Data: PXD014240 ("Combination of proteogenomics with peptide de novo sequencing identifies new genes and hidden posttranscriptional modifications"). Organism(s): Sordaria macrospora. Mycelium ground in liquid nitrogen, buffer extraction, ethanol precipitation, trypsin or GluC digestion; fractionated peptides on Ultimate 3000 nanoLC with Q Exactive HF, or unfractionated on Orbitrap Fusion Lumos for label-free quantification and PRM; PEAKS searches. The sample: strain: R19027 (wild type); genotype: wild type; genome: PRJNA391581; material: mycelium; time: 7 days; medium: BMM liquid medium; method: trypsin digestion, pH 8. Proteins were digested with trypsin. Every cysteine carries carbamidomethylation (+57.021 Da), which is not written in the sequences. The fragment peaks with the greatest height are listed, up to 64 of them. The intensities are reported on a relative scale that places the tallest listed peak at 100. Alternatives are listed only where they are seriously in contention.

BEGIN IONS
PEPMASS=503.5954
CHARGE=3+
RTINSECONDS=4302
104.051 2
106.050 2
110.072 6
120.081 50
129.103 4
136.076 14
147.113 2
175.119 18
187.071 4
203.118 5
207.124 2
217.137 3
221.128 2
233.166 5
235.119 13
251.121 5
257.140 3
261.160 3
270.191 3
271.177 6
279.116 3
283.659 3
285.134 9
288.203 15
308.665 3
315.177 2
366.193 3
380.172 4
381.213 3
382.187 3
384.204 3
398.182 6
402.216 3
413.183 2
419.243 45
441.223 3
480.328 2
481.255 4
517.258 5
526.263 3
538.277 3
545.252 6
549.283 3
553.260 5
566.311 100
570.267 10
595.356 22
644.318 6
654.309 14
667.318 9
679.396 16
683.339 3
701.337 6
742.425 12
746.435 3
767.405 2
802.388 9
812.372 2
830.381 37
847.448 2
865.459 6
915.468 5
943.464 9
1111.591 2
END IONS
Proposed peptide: YPHFVGEIFMLR, probability 0.99
Calculated mass: 1507.7646 Da; Precursor error: -0.1 ppm; Explained intensity: 81%; Backbone bonds with an ion: 9 of 11; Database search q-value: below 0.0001; Order not shown by the fragments: Y1-H3
Annotation: 104.051 is immonium M, 110.072 is immonium H, 120.081 is immonium F, 136.076 is immonium Y, 175.119 is y1+, 187.071 is GE internal, 207.124 is PH-CO internal, 233.166 is IF-CO internal, 235.119 is PH internal, 251.121 is FM-CO internal, 257.140 is HF-CO internal, 261.160 is IF internal, 270.191 is y2-H2O+, 271.177 is y2-NH3+, 279.116 is FM internal, 283.659 is y4++, 285.134 is HF internal, 288.203 is y2+, 380.172 is b3-H2O+, 382.187 is PHF internal, 384.204 is HFV internal, 398.182 is b3+, 402.216 is y3-NH3+, 419.243 is y3+, 441.223 is HFVG internal, 481.255 is PHFV internal, 517.258 is a4+, 538.277 is PHFVG internal, 545.252 is b4+, 549.283 is y4-NH3+, 566.311 is y4+, 644.318 is b5+, 667.318 is PHFVGE internal, 679.396 is y5+, 701.337 is b6+, 802.388 is a7+, 812.372 is b7-H2O+, 830.381 is b7+, 847.448 is y7-H2O+, 865.459 is y7+, 915.468 is a8+, 943.464 is b8+, 1111.591 is y9+